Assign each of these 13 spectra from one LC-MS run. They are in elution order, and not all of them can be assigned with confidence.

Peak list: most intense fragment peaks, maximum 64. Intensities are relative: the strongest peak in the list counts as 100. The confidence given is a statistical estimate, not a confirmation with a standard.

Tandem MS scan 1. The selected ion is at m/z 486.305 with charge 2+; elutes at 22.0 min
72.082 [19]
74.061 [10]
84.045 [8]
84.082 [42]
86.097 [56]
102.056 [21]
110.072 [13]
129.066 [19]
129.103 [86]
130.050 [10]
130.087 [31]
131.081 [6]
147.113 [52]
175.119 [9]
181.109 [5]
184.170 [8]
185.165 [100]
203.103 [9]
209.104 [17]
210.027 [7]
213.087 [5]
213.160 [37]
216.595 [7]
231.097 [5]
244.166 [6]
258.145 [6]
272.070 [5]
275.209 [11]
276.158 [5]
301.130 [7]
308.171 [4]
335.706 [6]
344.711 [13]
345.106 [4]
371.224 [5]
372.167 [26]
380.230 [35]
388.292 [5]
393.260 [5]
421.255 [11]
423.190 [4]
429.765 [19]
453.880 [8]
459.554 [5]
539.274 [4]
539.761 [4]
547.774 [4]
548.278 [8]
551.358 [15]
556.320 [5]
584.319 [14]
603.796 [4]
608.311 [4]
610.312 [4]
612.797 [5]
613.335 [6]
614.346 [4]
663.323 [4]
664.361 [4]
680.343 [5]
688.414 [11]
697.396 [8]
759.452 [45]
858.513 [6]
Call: LVAHYLKK (99%)
Peak identities:
72.08: V immonium
84.08: K-NH3 immonium
86.10: L/I immonium
110.07: H immonium
129.10: y1-H2O
130.09: y1-NH3
147.11: y1
181.11: internal-AH-CO
185.17: a2
209.10: internal-AH
213.16: b2
275.21: y2
301.13: internal-HY
308.17: internal-VAH
344.71: y5 2+
372.17: internal-AHY
380.23: y6 2+
388.29: y3
393.26: a4
421.26: b4
429.77: y7 2+
551.36: y4
584.32: b5
688.41: y5
759.45: y6
858.51: y7

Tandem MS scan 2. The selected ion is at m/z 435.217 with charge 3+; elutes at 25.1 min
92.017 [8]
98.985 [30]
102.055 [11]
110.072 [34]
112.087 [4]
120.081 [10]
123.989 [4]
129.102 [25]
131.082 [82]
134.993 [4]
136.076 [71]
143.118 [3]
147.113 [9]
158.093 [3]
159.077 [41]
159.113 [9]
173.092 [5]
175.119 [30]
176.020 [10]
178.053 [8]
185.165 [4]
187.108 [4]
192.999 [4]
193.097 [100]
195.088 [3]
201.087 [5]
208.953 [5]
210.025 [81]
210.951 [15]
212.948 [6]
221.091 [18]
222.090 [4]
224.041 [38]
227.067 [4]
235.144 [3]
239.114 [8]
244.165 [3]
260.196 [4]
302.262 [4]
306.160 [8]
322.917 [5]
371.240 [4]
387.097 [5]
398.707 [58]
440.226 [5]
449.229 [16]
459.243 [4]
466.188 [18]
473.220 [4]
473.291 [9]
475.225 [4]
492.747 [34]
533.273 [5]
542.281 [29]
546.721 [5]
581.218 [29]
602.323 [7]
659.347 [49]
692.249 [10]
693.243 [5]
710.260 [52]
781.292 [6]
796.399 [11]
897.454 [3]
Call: GYVSTHGEGQIR (99%)
Peak identities:
102.06: E immonium
110.07: H immonium
112.09: R-NH3 immonium
136.08: Y immonium
158.09: y1-NH3
159.11: internal-VS-CO
175.12: y1
187.11: internal-VS
193.10: a2
195.09: internal-HG
221.09: b2
239.11: internal-TH
398.71: y7 2+
440.23: y8-H2O 2+
449.23: y8 2+
492.75: y9 2+
533.27: y10-H2O 2+
542.28: y10 2+
602.32: y5
659.35: y6
796.40: y7
897.45: y8

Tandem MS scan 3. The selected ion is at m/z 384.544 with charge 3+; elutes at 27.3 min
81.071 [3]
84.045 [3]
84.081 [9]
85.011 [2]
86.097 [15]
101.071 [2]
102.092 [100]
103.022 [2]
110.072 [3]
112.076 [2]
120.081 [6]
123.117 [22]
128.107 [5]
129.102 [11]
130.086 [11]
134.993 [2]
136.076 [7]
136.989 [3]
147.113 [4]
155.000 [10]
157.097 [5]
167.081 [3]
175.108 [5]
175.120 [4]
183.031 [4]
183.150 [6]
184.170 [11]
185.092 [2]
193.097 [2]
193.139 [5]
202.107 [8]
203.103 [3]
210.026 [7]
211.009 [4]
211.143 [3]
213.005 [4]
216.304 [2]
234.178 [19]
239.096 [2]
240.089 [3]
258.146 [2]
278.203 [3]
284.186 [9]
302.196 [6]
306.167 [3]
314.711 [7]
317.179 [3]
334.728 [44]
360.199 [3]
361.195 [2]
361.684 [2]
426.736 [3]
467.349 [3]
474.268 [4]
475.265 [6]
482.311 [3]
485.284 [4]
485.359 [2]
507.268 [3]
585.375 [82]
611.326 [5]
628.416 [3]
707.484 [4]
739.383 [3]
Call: TTPLQHGLER (90%)
Peak identities:
84.05: E-H2O immonium
86.10: L/I immonium
101.07: Q immonium
110.07: H immonium
175.11: a2
175.12: y1
185.09: b2-H2O
203.10: b2
306.17: y5 2+
317.18: y8 3+
361.20: y6-H2O 2+
361.68: y6-NH3 2+
426.74: y7 2+
474.27: y4
475.27: y8 2+
611.33: y5
739.38: y6

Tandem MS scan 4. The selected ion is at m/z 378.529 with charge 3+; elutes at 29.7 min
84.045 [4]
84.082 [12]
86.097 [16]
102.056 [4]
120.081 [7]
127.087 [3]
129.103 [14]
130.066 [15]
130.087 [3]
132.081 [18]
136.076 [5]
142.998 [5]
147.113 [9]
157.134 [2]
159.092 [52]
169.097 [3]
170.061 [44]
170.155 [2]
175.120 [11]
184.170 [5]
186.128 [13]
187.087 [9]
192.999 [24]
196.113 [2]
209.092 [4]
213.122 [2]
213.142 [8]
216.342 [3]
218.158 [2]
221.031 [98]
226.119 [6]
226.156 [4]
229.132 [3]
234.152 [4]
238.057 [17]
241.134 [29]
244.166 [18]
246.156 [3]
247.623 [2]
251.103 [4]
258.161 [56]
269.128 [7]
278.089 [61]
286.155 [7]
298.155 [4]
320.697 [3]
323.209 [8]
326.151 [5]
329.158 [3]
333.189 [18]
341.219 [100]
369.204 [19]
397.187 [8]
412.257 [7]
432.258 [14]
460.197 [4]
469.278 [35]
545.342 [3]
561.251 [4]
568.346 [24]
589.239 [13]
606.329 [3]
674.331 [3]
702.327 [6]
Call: GRDMELVSAR (90%)
Peak identities:
84.05: E-H2O immonium
86.10: L/I immonium
102.06: E immonium
175.12: y1
229.13: y2-NH3
246.16: y2
329.16: b3
333.19: y3
432.26: y4
460.20: b4
545.34: y5
589.24: b5
674.33: a6
702.33: b6
Likely interfering peptide: WVGAPPK, 2+, precursor 377.72. Ions: y1 147.11, y2 244.17, b2 286.16, y3 341.22, y4 412.26, y5 469.28, y6 568.35

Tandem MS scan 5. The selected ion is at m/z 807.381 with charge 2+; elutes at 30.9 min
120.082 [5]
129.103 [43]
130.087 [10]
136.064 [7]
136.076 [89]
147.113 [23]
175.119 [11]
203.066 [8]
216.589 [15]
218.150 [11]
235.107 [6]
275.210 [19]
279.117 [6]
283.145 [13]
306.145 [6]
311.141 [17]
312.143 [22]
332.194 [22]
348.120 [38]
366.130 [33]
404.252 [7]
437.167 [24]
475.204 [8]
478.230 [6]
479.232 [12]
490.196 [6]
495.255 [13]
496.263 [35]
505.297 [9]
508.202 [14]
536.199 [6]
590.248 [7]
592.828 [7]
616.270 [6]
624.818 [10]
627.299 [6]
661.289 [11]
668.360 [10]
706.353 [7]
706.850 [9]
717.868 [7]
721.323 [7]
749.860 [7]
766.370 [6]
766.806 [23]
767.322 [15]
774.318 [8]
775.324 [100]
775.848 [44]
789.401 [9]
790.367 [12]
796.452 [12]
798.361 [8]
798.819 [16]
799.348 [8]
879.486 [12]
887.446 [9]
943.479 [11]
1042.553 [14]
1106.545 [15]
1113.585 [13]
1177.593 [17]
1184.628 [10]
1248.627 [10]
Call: DSYAAYM[+15.9949]KYTEKK (99%)
Peak identities:
129.10: y1-H2O
130.09: y1-NH3
136.08: Y immonium
147.11: y1
203.07: b2
275.21: y2
306.15: internal-YAA
348.12: b3-H2O
366.13: b3
404.25: y3
437.17: b4
490.20: b5-H2O
505.30: y4
508.20: b5
624.82: y10 2+
668.36: y5
706.35: y11 2+
706.85: y11 2+ 13C
717.87: y12-CH4SO 2+
749.86: y12 2+
796.45: y6
798.36: precursor-H2O 2+
943.48: y7
1042.55: y8-CH4SO
1106.55: y8
1177.59: y9
1184.63: y10-CH4SO
1248.63: y10

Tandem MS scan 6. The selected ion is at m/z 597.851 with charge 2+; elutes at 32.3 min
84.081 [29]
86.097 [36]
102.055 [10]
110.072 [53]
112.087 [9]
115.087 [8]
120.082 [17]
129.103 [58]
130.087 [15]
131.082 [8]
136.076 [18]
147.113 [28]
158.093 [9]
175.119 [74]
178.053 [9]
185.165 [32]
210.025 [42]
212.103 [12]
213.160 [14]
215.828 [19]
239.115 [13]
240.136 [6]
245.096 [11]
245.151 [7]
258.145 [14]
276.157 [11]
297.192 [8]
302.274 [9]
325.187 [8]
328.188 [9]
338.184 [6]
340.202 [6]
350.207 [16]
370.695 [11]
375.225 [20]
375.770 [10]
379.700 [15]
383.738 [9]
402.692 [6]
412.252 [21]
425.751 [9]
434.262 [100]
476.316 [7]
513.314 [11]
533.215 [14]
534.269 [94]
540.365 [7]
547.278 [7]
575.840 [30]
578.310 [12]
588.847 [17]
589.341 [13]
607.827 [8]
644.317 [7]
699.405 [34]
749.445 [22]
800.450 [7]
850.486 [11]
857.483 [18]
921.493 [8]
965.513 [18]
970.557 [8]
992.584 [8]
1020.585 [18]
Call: VLDTPRPAAVR (98%)
Peak identities:
86.10: L/I immonium
112.09: R-NH3 immonium
158.09: y1-NH3
175.12: y1
185.17: a2
213.16: b2
240.14: internal-PAA
328.19: b3
375.23: y7-NH3 2+
383.74: y7 2+
434.26: y8 2+
513.31: y5
588.85: precursor-H2O 2+
589.34: precursor-NH3 2+
749.45: y7-NH3
850.49: b8
965.51: y9-NH3
992.58: a10
1020.59: b10

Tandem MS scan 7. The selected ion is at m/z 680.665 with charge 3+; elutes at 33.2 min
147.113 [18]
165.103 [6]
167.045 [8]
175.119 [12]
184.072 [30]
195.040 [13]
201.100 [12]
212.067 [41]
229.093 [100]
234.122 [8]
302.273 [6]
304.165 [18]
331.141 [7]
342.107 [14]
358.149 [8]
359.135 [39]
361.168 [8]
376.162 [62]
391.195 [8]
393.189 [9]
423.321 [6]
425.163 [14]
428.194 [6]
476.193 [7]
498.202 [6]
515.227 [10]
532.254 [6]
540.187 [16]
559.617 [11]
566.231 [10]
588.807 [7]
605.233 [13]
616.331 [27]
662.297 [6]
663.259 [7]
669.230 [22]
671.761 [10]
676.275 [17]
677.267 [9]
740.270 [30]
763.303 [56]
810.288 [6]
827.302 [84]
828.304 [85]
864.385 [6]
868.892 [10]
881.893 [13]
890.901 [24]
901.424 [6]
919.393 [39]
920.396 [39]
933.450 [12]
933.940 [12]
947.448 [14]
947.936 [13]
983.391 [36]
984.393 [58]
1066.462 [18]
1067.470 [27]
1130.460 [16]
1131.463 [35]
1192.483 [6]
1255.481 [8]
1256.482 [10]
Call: FTDTRQDEQDR[+14.0157]C[+57.0215]ITIK (60%); else something else (40%)
Peak identities:
147.11: y1
559.62: y13 3+
588.81: y9 2+
864.39: b7
881.89: b14-H2O 2+
890.90: b14 2+
947.45: b15 2+

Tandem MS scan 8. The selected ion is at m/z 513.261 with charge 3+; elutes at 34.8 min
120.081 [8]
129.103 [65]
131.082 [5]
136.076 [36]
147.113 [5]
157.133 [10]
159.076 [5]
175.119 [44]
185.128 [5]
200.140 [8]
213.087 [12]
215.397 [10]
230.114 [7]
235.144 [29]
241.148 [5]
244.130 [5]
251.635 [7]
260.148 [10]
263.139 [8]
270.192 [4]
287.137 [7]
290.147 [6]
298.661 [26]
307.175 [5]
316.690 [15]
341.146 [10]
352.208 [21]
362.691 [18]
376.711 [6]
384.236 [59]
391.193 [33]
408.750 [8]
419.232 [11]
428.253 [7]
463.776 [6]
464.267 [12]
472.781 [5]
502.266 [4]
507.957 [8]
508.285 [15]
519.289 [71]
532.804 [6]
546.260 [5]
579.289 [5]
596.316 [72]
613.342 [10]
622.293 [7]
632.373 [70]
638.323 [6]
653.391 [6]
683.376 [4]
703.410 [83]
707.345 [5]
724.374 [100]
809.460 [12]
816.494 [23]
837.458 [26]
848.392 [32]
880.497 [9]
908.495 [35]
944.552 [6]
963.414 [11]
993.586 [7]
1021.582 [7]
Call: VYLAKDPETMQSR (90%)
Peak identities:
136.08: Y immonium
175.12: y1
235.14: a2
263.14: b2
546.26: y9 2+
622.29: y5
638.32: y11 2+
848.39: y7
963.41: y8
Likely interfering peptide: RLNPDQLAIKTDR, 3+, precursor 513.96. Ions: b2 270.19, y2 290.15, b3 384.24, y3 391.19, y4 519.29, b5 596.32, y5 632.37, y6 703.41, b6 724.37, y7 816.49, b7 837.46, b8 908.50, y8 944.55, b9 1021.58

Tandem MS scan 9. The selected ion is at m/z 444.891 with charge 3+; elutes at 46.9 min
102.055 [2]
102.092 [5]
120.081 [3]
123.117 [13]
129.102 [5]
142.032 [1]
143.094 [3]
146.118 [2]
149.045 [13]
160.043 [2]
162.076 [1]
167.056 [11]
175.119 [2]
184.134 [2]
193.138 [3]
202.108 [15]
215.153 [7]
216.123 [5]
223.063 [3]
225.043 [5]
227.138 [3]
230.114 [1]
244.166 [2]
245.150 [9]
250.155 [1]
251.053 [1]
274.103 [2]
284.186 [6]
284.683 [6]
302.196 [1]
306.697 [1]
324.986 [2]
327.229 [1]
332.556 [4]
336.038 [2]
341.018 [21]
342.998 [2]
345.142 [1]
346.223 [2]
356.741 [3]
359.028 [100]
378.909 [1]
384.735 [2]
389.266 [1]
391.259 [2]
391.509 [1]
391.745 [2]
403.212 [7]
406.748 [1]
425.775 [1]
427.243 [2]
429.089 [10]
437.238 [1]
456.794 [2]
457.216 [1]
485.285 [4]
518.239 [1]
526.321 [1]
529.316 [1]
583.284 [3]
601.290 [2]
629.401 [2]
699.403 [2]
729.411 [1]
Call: ESRLDLTDPMR (90%)
Peak identities:
102.06: a1
175.12: y1
202.11: y3 2+
403.21: y3
457.22: b8-NH3 2+
518.24: y4
583.28: b5-H2O
601.29: b5

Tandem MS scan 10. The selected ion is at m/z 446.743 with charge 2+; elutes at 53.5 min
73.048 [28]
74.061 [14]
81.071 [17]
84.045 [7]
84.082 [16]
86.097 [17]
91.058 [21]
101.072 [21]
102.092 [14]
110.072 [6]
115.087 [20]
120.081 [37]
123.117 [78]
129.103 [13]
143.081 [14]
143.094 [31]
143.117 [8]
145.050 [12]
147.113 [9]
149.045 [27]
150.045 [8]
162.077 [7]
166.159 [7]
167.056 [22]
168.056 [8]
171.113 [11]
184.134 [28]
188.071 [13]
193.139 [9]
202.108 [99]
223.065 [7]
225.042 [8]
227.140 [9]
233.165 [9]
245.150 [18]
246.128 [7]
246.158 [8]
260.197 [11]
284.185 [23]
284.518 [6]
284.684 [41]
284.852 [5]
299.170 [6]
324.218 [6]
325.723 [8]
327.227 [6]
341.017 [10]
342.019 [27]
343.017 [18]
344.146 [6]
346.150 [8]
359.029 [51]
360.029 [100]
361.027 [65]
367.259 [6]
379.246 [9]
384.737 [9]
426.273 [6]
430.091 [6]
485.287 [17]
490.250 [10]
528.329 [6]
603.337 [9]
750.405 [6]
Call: AAFLDDIK (90%)
Peak identities:
84.08: K-NH3 immonium
86.10: L/I immonium
115.09: a2
120.08: F immonium
129.10: y1-H2O
143.08: b2
147.11: y1
260.20: y2
490.25: y4
603.34: y5
750.41: y6

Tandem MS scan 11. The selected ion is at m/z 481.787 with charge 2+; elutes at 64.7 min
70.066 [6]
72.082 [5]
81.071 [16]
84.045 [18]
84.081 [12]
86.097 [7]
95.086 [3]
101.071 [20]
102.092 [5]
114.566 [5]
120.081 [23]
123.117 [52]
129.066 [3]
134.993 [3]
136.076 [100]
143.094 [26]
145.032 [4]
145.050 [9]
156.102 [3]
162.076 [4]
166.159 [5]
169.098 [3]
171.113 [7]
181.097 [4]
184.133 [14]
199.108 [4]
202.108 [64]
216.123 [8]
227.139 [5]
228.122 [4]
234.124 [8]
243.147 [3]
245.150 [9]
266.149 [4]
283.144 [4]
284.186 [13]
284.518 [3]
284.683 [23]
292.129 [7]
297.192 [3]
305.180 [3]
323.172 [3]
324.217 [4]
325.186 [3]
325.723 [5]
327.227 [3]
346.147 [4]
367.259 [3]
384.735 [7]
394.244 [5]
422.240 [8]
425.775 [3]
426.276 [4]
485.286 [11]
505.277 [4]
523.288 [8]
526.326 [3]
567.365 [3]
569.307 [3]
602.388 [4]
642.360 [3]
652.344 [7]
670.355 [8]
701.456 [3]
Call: NFVALITGK (90%)
Peak identities:
72.08: V immonium
84.08: K-NH3 immonium
86.10: L/I immonium
120.08: F immonium
234.12: a2
305.18: y3
602.39: y6
701.46: y7

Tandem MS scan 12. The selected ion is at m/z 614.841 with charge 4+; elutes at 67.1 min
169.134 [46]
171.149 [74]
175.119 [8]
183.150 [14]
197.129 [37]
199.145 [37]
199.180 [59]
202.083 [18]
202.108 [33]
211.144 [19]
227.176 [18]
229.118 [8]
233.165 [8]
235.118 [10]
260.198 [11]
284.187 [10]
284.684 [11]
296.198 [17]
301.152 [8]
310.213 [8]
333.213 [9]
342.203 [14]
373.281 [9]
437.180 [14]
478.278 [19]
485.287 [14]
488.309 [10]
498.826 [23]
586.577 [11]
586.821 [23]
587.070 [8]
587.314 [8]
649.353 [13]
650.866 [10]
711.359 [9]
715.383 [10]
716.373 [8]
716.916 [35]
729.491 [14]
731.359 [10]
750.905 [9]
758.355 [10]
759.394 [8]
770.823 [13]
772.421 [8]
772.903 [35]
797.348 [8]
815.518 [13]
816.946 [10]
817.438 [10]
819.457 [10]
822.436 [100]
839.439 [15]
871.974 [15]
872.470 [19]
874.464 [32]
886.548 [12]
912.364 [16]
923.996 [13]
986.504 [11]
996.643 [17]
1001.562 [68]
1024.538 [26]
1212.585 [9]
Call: IPVVSNVDAEPHSDPAVIKDILK (99%)
Peak identities:
183.15: a2
211.14: b2
260.20: y2
296.20: internal-PVV
301.15: internal-VSN
310.21: b3
342.20: internal-DIL
373.28: y3
437.18: internal-PHSD
478.28: y13 3+
488.31: y4
498.83: y9 2+
716.37: y20 3+
716.92: y13 2+
729.49: y6
772.42: y14-H2O 2+
816.95: y15 2+
819.46: precursor 3+
874.46: y16 2+
924.00: y17 2+
996.64: y9
1024.54: b10

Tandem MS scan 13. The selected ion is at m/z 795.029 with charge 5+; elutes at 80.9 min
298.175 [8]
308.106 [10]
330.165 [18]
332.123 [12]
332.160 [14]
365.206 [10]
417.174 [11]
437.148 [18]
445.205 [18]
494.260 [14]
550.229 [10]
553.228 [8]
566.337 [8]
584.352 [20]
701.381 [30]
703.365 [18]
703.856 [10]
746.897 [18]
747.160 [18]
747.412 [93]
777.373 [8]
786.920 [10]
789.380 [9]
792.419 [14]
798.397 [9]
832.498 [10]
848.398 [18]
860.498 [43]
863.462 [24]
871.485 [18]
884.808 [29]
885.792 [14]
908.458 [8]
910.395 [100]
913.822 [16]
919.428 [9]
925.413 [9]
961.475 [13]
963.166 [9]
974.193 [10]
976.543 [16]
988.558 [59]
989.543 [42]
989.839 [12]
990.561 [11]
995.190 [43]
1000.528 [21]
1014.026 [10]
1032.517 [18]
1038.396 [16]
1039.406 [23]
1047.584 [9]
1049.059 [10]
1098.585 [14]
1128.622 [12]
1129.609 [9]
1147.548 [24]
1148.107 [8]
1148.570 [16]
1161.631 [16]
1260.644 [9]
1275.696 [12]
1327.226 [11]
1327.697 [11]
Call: VRNLTYLQPFSPM[+15.9949]LVVAHTNDVALFKEGLPASDAIK (90%)
Peak identities:
332.16: internal-PFS
365.21: b6-H2O 2+
566.34: b5-H2O
584.35: b5
701.38: y7
747.41: b6
832.50: a7
860.50: b7
871.49: y9
884.81: y25 3+
913.82: y26 3+
988.56: b8
995.19: y28 3+
1000.53: y10
1049.06: y20 2+
1098.59: y21 2+
1128.62: y11
1148.11: y22 2+
1275.70: y12
Likely interfering peptide: TTLLNALAGQLPYSK, 2+, precursor 795.45. Ions: y4 494.26, y7 792.42, y8 863.46, y9 976.54, y10 1047.58, y11 1161.63

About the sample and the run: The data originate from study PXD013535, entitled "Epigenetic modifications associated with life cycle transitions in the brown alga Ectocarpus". The sample was obtained from Ectocarpus siliculosus. Conditions of this sample: strain: Ec32; material: histones from isolated nuclei; extract: acid-extracted histones, SDS-PAGE gel band, protease digest. Digestion of the proteins employed trypsin. Acquisition: HCD on Q Exactive HF-X.